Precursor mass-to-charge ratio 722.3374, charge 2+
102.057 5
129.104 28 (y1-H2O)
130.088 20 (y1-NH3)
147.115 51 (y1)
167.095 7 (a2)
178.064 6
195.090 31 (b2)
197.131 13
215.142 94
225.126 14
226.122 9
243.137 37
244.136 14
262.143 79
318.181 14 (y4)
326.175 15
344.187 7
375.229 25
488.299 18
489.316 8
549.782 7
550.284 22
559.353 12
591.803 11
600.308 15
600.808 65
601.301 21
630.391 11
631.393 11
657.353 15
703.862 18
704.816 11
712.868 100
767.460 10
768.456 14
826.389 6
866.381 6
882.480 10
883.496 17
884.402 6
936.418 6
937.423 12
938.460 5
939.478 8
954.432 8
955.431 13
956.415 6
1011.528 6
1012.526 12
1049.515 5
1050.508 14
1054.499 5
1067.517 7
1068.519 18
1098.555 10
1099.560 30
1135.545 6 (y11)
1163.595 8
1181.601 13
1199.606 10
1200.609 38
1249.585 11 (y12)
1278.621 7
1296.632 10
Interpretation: GHNC(cam)DC(cam)VIGLGGGK [probable, 90%]
Precursor error: +14.4 ppm; Protein: Glycerol dehydrogenase (RAK27_13715, A0AAW9K559); Taxon: Carnobacterium maltaromaticum; Residues whose order the peaks leave open: G1-H2, C4-L10
Further peaks fit a co-eluting peptide: ELTSEDHAALIDK, 2+, precursor 721.37. Ions: b2 243.137 | y2 262.143 | b3 344.187 | y3 375.229 | y5 559.353 | y6 630.391 | y8 882.480 | b9 954.432 | y9 1011.528 | b10 1067.517 | y10 1098.555 | y11 1199.606

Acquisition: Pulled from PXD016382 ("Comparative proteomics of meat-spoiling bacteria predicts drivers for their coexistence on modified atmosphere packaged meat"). Sample conditions: material: bacterial cells; medium: meat simulation medium; time: exponential growth phase. Cleavage enzyme: trypsin. Instrument: Q Exactive HF-X, HCD.